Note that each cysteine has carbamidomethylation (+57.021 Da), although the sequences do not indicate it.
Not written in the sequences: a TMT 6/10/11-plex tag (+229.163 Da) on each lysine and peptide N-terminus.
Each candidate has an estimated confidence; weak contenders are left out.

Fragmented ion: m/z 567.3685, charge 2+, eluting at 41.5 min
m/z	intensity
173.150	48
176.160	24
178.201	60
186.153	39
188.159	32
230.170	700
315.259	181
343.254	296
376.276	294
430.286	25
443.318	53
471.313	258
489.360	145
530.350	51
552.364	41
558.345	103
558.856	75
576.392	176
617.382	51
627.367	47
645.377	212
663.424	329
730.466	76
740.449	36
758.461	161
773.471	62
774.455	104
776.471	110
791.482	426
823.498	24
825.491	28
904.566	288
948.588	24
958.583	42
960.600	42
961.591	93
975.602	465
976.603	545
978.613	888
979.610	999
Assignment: ISIGSAK (60%)
Neutral mass: 1132.722 Da
Fragment matches:
173.150	48	none
176.160	24	none
178.201	60	none
186.153	39	none
188.159	32	none
230.170	700	whole tag
315.259	181	a1
343.254	296	b1
376.276	294	y1
430.286	25	b2
443.318	53	none
471.313	258	none
489.360	145	none
530.350	51	none
552.364	41	none
558.345	103	none
558.856	75	prec-17^2
576.392	176	none
617.382	51	none
627.367	47	none
645.377	212	none
663.424	329	none
730.466	76	a6
740.449	36	b6-18
758.461	161	b6
773.471	62	y6-18
774.455	104	y6-17
776.471	110	none
791.482	426	y6
823.498	24	none
825.491	28	none
904.566	288	none
948.588	24	none
958.583	42	none
960.600	42	none
961.591	93	none
975.602	465	none
976.603	545	none
978.613	888	none
979.610	999	none

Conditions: organism=Mus musculus. Digestion of the proteins employed trypsin. Acquired on Orbitrap Fusion Lumos with HCD.